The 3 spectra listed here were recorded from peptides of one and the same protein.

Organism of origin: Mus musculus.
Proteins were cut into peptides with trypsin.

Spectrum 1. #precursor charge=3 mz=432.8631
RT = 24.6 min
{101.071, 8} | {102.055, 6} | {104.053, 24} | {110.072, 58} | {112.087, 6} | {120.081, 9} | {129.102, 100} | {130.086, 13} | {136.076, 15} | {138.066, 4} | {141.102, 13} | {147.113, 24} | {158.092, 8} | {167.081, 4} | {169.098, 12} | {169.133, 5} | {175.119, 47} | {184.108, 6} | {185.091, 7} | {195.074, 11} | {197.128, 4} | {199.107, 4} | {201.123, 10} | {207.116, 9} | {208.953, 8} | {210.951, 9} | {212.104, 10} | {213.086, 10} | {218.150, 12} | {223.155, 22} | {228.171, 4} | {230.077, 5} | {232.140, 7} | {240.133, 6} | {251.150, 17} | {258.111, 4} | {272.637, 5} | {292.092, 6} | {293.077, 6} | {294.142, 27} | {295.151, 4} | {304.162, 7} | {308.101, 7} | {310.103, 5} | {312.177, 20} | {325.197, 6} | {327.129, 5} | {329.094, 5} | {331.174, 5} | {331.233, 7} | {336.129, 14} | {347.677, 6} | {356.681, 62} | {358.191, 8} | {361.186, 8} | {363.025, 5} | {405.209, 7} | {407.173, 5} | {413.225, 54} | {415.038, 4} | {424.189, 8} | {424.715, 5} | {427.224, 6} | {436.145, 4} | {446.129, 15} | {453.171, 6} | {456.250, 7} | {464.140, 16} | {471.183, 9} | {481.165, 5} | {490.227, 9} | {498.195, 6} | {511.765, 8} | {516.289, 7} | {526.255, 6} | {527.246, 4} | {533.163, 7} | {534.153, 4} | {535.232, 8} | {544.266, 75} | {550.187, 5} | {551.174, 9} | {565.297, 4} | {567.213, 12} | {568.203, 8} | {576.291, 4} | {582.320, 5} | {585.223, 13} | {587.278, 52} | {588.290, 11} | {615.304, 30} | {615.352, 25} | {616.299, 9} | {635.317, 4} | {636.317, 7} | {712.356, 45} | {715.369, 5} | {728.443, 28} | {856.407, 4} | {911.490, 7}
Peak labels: 104.053: imm M | 110.072: imm H | 112.087: imm R-NH3 | 141.102: int(PA-CO) | 158.092: y1-NH3 | 167.081: int(SP-H2O) | 169.098: int(PA) | 175.119: y1 | 184.108: a2 | 185.091: int(SP) | 195.074: b2-NH3 | 207.116: y3++ | 212.104: b2 | 213.086: int(PD) | 230.077: int(DN) | 272.637: y4++ | 295.151: y2-NH3 | 310.103: b3-NH3 | 312.177: y2 | 327.129: b3 | 347.677: y6-H2O++ | 356.681: y6++ | 413.225: y3 | 471.183: int(PDNGS) | 481.165: b5-NH3 | 498.195: b5 | 526.255: y4-H2O | 544.266: y4 | 567.213: b6-H2O | 568.203: b6-NH3 | 585.223: b6 | 615.304: y5 | 712.356: y6 | 856.407: y8
Peptide candidates:
- NPDNGSPAMTHR	99%

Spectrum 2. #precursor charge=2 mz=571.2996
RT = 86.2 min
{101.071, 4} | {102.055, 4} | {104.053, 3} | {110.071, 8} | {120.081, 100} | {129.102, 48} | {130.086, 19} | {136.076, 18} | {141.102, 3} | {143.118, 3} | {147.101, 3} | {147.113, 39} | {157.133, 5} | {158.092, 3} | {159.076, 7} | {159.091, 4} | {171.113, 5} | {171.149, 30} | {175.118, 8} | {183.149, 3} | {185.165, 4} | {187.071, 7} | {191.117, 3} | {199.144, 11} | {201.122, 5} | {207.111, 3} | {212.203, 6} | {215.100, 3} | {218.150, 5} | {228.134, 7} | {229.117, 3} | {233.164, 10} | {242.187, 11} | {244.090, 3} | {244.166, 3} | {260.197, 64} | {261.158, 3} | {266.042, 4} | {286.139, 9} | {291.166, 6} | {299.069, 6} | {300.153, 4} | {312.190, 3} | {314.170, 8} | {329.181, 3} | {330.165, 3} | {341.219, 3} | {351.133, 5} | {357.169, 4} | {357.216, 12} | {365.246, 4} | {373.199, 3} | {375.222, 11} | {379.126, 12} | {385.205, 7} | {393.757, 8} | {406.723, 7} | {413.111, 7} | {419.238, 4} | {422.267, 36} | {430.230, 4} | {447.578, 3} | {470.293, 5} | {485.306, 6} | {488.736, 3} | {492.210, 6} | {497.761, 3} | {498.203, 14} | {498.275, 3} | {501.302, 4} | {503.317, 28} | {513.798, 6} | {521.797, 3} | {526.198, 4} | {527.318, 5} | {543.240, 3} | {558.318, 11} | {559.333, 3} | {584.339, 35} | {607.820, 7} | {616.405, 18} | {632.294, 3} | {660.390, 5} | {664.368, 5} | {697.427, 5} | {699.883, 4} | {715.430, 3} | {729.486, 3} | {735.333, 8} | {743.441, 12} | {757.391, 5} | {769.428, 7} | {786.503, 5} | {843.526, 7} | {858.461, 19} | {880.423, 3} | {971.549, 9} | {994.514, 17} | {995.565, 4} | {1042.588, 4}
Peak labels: 120.081: imm F | 129.102: y1-H2O | 130.086: y1-NH3 | 143.118: int(GL-CO) | 147.113: y1 | 171.113: int(GL) | 201.122: int(DI-CO) | 228.134: int(GGL) | 229.117: int(DI) | 242.187: y2-H2O | 260.197: y2 | 266.042: int(C(triox)GG) | 299.069: b2 | 341.219: int(GGLI) | 357.216: y3-H2O | 365.246: y6++ | 375.222: y3 | 379.126: int(C(triox)GGL) | 393.757: y7++ | 413.111: b4 | 422.267: y8++ | 470.293: int(LIKD) | 485.306: y4-H2O | 497.761: y9++ | 498.203: a5 | 503.317: y4 | 526.198: b5 | 616.405: y5 | 729.486: y6 | 786.503: y7 | 843.526: y8 | 994.514: y9
Peptide candidates:
- FC(triox)GGLIKDIK	90%

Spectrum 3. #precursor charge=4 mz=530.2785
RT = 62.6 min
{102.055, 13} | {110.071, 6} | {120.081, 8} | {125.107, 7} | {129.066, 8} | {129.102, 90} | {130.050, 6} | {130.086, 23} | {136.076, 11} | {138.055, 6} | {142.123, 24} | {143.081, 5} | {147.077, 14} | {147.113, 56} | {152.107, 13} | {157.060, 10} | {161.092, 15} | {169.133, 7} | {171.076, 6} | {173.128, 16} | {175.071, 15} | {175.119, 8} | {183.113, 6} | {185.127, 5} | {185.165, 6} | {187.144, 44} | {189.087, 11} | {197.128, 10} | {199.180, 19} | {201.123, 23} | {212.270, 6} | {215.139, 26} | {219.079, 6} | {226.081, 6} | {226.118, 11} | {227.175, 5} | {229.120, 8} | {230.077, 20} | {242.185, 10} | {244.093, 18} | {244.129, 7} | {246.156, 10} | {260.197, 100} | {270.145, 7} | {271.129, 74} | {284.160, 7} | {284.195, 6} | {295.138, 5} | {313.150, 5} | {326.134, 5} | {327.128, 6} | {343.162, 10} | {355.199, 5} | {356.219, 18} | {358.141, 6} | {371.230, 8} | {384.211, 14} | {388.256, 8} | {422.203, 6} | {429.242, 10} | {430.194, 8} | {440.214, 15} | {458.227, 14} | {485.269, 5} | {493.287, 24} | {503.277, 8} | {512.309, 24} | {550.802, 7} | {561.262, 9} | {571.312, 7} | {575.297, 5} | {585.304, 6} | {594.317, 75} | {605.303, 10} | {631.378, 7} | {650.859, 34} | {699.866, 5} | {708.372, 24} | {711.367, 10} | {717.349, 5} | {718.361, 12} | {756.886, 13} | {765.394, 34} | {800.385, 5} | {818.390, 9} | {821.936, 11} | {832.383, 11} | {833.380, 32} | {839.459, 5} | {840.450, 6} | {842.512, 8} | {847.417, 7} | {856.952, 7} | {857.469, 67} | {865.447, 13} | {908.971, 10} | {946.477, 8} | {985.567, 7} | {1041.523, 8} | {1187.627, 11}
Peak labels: 102.055: imm E | 129.102: y1-H2O | 130.086: y1-NH3 | 147.077: int(SS-CO) | 147.113: y1 | 157.060: int(SS-H2O) | 161.092: int(TS-CO) | 171.076: int(TS-H2O) | 173.128: int(SL-CO) | 175.071: int(SS) | 183.113: int(SL-H2O) | 187.144: a2 | 189.087: int(TS) | 197.128: b2-H2O | 201.123: int(SL) | 215.139: b2 | 229.120: int(DI) | 230.077: int(ND) | 242.185: y2-H2O | 244.093: int(DQ) | 244.129: int(DK) | 260.197: y2 | 284.160: b3-H2O | 343.162: int(LND) | 355.199: int(KPE) | 371.230: y3-NH3 | 388.256: y3 | 429.242: y7++ | 430.194: int(SLND) | 458.227: b5-H2O | 485.269: y4-H2O | 493.287: y8++ | 503.277: y4 | 550.802: y9++ | 571.312: b6-H2O | 594.317: y10++ | 631.378: y5 | 650.859: y11++ | 699.866: y12-NH3++ | 708.372: y12++ | 711.367: int(PEKDQL) | 756.886: y13-NH3++ | 765.394: y13++ | 800.385: b8-H2O | 818.390: b8 | 821.936: y14++ | 839.459: y7-H2O | 840.450: y7-NH3 | 857.469: y7 | 865.447: y15++ | 908.971: y16++ | 985.567: y8 | 1187.627: y10
Peptide candidates:
- LTSSSLNDISDKPEKDQLK	99%

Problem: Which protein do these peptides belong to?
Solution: Electrogenic sodium bicarbonate cotransporter 1 (Slc4a4, O88343).

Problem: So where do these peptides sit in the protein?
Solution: NPDNGSPAMTHR (240-251), LTSSSLNDISDKPEKDQLK (253-271), FCGGLIKDIK (442-451).

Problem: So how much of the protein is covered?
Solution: Of the 1079 residues in the protein, the peptides cover 41, or 4%.